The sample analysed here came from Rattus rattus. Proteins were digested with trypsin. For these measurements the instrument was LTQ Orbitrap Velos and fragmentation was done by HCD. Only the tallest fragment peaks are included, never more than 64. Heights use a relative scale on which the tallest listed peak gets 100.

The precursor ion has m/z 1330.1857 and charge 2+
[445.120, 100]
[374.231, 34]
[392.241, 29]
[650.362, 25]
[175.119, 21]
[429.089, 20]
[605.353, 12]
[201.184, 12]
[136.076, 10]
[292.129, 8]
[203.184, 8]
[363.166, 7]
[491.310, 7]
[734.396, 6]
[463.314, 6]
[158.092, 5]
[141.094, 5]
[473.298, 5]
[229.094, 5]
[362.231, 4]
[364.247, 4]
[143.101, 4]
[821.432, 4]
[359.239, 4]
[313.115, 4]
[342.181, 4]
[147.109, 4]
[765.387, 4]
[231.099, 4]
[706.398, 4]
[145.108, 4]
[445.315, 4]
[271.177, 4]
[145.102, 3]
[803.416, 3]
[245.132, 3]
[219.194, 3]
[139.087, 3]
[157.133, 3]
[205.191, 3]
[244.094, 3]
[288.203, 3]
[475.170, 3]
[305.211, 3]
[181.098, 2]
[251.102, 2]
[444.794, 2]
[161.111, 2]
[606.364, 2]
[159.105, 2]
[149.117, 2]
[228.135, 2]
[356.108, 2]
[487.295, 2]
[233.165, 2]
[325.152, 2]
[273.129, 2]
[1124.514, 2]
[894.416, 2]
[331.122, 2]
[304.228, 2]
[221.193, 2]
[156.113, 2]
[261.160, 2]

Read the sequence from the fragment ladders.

Taking the precursor at m/z 1330.1857 with its charge of 2+, we get a neutral mass of 2658.357 Da.

y ions, from the C-terminus, starting at water plus a proton (19.018):
y1 175.119: +156.101 = R
y2 288.203: +113.084 = L/I
y3 359.239: +71.036 = A
y4 487.295: +128.056 = Q
y5 650.362: +163.067 = Y
y6 765.387: +115.025 = D
y7 894.416: +129.029 = E
y9 1124.514: +230.098 = a gap that may be E + T, or M + V (this step gives no order)
From the end of the y ladder to the whole peptide (MH+): 1534.85 = a gap (residues unknown)

Reading the b ions from the N-terminus, with a proton (1.007) as the start:
b1 392.241: +391.234 = S with the terminal +304.21
b2 491.310: +99.069 = V
b3 605.353: +114.043 = N
b4 734.396: +129.043 = E
b5 821.432: +87.036 = S

The complement of y 1124.514 lies 714.43 from b 821.432: a gap (residues unknown)

The steps fix [iTRAQ8plex]-SVNES[714.43][230.098]EDYQALR, where a mass stands for residues that they leave open. Each L may be isoleucine.

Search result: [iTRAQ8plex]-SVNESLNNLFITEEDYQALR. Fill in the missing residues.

LNNLFI weighs 714.406, for the gap of 714.43.
TE weighs 230.090, for the gap of 230.098.
Its calculated mass is 2658.344 Da, and the precursor gives 2658.357.

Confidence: 0.90
Labelled peaks: 392.241 = b1, 650.362 = y5, 175.119 = y1, 605.353 = b3, 136.076 = Imm-Y, 363.166 = internal-YQA, 491.310 = b2, 734.396 = b4, 463.314 = a2, 158.092 = y1-NH3, 473.298 = b2-H2O, 364.247 = a1, 821.432 = b5, 359.239 = y3, 313.115 = internal-NES-H2O, 342.181 = internal-LNN, 765.387 = y6, 706.398 = a4, 271.177 = y2-NH3, 803.416 = b5-H2O, 288.203 = y2, 475.170 = internal-TEED, 305.211 = whole tag, 606.364 = b3 isotope, 487.295 = y4, 1124.514 = y9, 894.416 = y7, 331.122 = internal-NES